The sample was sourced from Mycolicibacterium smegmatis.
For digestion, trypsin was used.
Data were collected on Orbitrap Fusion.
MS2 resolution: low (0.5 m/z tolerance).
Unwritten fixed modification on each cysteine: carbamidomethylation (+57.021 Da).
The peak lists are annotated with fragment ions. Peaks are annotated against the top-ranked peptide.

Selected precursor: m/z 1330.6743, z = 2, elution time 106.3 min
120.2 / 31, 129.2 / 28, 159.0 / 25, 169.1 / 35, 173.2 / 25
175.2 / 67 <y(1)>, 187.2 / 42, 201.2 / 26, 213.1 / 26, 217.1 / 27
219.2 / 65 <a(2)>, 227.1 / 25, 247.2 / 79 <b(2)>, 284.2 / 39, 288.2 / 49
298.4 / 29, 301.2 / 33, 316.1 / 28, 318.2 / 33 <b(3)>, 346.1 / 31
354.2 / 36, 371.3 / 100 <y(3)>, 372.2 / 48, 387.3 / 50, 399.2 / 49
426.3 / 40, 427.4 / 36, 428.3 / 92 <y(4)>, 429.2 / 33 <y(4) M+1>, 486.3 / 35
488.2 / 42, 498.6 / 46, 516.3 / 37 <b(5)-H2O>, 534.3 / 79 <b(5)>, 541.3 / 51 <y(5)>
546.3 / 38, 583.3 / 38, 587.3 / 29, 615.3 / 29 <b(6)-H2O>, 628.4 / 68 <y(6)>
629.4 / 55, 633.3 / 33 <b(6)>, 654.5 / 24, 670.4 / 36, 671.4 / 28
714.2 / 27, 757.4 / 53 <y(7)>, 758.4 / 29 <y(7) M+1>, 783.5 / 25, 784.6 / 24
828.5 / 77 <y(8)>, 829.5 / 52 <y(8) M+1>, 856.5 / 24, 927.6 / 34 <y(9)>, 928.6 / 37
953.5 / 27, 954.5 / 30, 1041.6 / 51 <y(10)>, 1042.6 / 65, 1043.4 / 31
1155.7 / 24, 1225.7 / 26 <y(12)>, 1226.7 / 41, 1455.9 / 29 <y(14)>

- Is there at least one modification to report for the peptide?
  The answer is no.

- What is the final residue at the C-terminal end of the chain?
  Arginine (R).

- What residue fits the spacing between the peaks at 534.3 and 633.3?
  The separation is 99.0, consistent with valine (V) at residue mass 99.1.

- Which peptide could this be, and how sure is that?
  FVATDVTDEAGVTEALNVAESLGPVR
Confidence: 99%
Also possible: none found

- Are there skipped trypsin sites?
  There are none.

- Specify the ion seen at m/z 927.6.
  mz=927.6; ion=y(9); description=the last 9 residues (VAESLGPVR), charge 1+